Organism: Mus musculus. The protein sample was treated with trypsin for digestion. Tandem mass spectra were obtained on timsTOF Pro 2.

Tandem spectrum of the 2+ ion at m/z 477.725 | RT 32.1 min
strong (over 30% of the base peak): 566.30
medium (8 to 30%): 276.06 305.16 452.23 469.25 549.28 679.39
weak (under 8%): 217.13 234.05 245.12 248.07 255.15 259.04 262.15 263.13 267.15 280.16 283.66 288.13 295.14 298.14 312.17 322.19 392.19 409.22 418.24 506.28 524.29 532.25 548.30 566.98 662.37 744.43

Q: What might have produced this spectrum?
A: DC[+57.0215]IPFFR
Conf.: secure, 99%
Close rivals: none close

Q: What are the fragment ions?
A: y2 = 322.19, y3 = 469.25, y4 = 566.30, y4++ = 283.66, y5 = 679.39, b2 = 276.06, y2-NH3 = 305.16, y3-NH3 = 452.23, y4-NH3 = 549.28, a2 = 248.07, PF-CO internal = 217.13, PF internal = 245.12, FF-CO internal = 267.15, FF internal = 295.14, PFF internal = 392.19